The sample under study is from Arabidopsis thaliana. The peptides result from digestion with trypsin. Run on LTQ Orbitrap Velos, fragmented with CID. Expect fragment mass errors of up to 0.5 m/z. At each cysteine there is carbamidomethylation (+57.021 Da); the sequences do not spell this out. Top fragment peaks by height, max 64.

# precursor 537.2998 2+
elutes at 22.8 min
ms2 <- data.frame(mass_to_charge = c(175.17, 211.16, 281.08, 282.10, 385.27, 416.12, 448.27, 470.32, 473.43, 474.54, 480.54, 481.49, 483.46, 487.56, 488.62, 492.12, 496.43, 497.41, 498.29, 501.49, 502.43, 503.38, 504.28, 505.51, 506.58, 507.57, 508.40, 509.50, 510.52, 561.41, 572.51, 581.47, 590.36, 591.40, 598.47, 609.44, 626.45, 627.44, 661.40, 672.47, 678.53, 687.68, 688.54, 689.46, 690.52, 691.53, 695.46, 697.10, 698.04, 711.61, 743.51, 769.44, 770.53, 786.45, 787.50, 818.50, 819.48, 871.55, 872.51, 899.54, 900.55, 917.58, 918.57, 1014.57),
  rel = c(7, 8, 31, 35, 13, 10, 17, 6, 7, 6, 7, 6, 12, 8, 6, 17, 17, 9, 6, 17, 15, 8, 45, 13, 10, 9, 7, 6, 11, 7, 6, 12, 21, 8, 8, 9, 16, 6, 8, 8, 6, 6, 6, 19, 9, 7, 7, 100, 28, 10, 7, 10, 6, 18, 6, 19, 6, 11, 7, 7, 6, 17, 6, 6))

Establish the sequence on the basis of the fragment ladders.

In neutral form, the 2+ precursor at m/z 537.2998 has a mass of 1072.585 Da.

y ladder, read from the C-terminal end, beginning with water plus a proton (19.018):
y1 175.17: +156.15 = R
y3 448.27: +273.10 = tentatively C(+57.02) + L/I, or S + W, order unknown
y4 561.41: +113.14 = L/I
y5 689.46: +128.05 = K/Q
y6 818.50: +129.04 = E
y7 917.58: +99.08 = V
Last y -> MH+ (whole peptide): 156.01 = R

b series (read from the N-terminus; start 1.007, a proton):
b 385.27: +384.26 = a stretch that the mass alone does not identify
b 626.45: +241.18 = tentatively K/Q + L/I, order unknown
b 786.45: +160.00 = C(+57.02)
Going from the last b ion to the whole peptide (MH+ minus water): 269.13 = tentatively L/I + R, order unknown

Across the two ladders, b 786.45 to the complement of y 175.17: 112.98 = L/I

Record: peptide RVEQLCIR, matched; mass 1072.581 Da, calculated. Telling L from I or K from Q takes more than these masses.

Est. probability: 99%
Identified fragments: y1 175.17, y3 448.27, y4 561.41, y4 2+ 281.08, y5 689.46, y6 818.50, y7 917.58, b3 385.27, b5 626.45, b6 786.45, b5-NH3 609.44, b6-NH3 769.44, a5 598.47, a7 871.55, b5 M+1 627.44, y5 M+1 690.52, b6-NH3 M+1 770.53, b6 M+1 787.50, y6 M+1 819.48, y7 M+1 918.57